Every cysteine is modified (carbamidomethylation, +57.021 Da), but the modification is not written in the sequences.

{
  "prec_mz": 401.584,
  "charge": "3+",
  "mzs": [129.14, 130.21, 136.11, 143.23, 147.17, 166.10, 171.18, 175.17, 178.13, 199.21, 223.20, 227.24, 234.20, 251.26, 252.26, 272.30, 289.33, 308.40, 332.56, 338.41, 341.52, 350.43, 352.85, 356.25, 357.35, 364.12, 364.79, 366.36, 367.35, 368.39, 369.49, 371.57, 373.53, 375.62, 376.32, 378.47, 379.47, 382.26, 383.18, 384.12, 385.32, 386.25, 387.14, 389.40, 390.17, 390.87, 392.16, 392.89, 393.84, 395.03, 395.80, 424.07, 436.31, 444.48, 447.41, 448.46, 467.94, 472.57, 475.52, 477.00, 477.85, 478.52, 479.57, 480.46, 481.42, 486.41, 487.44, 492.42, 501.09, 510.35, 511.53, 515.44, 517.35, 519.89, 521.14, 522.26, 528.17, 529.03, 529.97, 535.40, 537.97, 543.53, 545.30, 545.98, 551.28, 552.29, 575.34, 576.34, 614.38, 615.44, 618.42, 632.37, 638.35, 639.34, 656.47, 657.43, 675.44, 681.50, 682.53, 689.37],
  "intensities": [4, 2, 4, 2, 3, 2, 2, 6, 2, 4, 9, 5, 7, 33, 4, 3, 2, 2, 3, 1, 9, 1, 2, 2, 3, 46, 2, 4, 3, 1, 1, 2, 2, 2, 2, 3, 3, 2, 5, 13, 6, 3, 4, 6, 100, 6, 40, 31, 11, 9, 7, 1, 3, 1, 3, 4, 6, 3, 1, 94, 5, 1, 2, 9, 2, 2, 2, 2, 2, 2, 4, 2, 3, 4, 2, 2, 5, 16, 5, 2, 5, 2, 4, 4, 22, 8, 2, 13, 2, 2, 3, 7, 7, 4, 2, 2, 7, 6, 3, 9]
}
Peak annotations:
- 147.17: y1
- 357.35: y3
- 681.50: y6
- 341.52: y6^2
- 392.16: y7^2
- 477.00: y9^2
- 364.12: y10^3
- 251.26: b2
- 529.03: b10^2
- 223.20: a2
- 682.53: y6 isotope
Top candidate: LHGITPARPLK, 99%
Mods: none; Elemental formula: C55H95N17O13; Calculated monoisotopic mass: 1201.7295 Da; Backbone bonds with an ion: 6 of 10; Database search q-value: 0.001; Protein match: Large ribosomal subunit protein eL34 (A0A8W8NT75); Order not shown by the fragments: G3-I4, P6-R8, P9-L10

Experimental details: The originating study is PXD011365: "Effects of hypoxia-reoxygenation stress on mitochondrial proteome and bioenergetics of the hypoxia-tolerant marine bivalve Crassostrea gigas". Organism of origin: Magallana gigas. Sample details: material: gill mitochondria; extract: phosphoprotein-enriched mitochondrial proteins. Peptides were produced with trypsin as the protease. MS2 resolution: low (0.5 m/z tolerance).